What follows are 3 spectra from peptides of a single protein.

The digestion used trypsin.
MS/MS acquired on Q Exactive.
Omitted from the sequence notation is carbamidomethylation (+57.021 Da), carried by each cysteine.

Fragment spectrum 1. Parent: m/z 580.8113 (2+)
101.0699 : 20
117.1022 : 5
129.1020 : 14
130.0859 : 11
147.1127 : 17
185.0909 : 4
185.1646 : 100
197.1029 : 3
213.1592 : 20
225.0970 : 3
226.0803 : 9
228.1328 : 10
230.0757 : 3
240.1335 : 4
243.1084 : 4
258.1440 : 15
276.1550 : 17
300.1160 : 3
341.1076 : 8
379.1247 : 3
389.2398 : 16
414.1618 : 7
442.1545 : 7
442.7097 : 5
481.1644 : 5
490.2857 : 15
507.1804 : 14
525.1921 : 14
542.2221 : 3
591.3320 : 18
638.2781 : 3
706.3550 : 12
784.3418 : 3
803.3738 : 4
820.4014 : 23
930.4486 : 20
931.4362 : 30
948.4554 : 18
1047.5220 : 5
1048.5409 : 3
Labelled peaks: {"imm. Q": 101.0699, "y1-H2O": 129.1020, "y1-NH3": 130.0859, "y1": 147.1127, "a2": 185.1646, "b2": 213.1592, "VQ internal": 228.1328, "ND internal": 230.0757, "QN internal": 243.1084, "y2-H2O": 258.1440, "y2": 276.1550, "y3": 389.2398, "y4": 490.2857, "y5": 591.3320, "y6": 706.3550, "y7-NH3": 803.3738, "y7": 820.4014, "y8-H2O": 930.4486, "y8-NH3": 931.4362, "y8": 948.4554, "y9": 1047.5220}
Putative IDs:
#1 IVQNDTTLEK (99%)

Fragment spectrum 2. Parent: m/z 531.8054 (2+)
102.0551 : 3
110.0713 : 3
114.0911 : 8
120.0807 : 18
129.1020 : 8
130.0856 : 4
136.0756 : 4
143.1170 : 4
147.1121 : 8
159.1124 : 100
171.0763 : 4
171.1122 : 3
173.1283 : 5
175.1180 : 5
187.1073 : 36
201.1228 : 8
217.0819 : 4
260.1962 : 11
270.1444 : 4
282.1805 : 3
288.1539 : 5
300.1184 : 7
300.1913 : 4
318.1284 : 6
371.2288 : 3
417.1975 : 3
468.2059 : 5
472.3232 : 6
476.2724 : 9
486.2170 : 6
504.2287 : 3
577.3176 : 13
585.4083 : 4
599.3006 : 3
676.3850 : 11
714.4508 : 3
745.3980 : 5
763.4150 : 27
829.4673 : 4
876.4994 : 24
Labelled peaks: {"imm. E": 102.0551, "y1-H2O": 129.1020, "y1-NH3": 130.0856, "y1": 147.1121, "a2": 159.1124, "LS-CO internal": 173.1283, "b2": 187.1073, "LS internal": 201.1228, "SE internal": 217.0819, "y2": 260.1962, "SVT-H2O internal": 270.1444, "b3-H2O": 282.1805, "SVT internal": 288.1539, "TSE-H2O internal": 300.1184, "b3": 300.1913, "TSE internal": 318.1284, "y3-H2O": 371.2288, "VTSE internal": 417.1975, "y4": 476.2724, "y5": 577.3176, "y6": 676.3850, "y7": 763.4150, "y8": 876.4994}
Putative IDs:
#1 SVLSVTSEIK (99%)

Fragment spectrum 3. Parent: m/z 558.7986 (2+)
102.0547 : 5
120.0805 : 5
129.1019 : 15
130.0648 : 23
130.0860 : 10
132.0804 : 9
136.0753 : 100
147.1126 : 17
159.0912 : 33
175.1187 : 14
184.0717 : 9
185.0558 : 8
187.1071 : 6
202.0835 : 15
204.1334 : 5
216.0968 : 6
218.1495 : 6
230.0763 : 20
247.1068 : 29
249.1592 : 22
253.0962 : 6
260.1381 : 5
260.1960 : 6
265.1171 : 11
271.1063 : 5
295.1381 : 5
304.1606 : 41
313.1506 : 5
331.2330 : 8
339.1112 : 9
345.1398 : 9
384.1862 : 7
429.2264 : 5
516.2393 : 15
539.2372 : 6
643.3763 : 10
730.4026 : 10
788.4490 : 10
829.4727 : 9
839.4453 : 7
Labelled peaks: {"imm. E": 102.0547, "y1-H2O": 129.1019, "y1-NH3": 130.0860, "y1": 147.1126, "a2": 202.0835, "y2": 218.1495, "b2": 230.0763, "y3": 331.2330, "y7": 788.4490}
Putative IDs:
#1 NDVTNELLAK (99%)

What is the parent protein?
Arginine deiminase (arcA, A0AA87TEY8, Treponema medium).

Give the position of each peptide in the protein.
SVLSVTSEIK (2-11), IVQNDTTLEK (310-319), NDVTNELLAK (368-377).

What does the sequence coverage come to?
Of the 408 residues in the protein, the peptides cover 30, or 7%.